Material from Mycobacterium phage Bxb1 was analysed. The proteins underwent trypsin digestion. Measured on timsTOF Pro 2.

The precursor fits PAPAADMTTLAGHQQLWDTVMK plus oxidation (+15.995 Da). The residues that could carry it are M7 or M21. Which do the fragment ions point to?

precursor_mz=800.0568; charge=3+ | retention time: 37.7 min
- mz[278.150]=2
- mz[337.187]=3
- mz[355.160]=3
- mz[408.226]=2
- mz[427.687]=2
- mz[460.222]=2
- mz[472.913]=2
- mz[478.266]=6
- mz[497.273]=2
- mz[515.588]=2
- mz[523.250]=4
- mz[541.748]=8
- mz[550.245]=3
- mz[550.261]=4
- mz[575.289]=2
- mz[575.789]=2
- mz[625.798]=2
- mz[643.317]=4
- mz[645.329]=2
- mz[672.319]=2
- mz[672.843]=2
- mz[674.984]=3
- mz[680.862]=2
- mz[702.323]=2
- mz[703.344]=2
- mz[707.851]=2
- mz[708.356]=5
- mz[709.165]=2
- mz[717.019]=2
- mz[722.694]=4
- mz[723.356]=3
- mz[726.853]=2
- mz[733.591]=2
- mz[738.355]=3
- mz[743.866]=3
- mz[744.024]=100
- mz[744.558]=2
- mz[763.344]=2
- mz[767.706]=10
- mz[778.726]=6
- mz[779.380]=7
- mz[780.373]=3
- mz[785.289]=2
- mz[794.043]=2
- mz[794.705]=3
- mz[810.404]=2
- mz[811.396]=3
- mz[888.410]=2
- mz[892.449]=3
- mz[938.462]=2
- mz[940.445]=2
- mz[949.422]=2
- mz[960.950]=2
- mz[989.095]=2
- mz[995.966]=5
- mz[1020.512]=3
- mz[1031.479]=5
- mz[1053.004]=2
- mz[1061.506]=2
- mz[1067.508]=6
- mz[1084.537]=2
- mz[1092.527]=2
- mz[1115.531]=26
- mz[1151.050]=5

So it is M7: PAPAADM(+15.99)TTLAGHQQLWDTVMK. Checked against y4 at 478.266, y10^2 at 643.317 and y6 at 779.380: M7 fits, no fit for M21.

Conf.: high
Fragment matches: 278.150 (y2), 337.187 (b4), 355.160 (int. PAAD), 408.226 (b5), 478.266 (y4), 523.250 (b6), 575.289 (y5-H2O), 625.798 (b13^2), 643.317 (y10^2), 744.024 (y20^3), 767.706 (y21^3), 778.726 (precursor-CH4SO^3), 779.380 (y6), 794.043 (precursor-H2O^3), 810.404 (b16^2), 892.449 (y7), 938.462 (y16^2), 960.950 (b18^2), 995.966 (y17^2), 1020.512 (y8), 1031.479 (y18^2), 1115.531 (y20^2), 1151.050 (y21^2)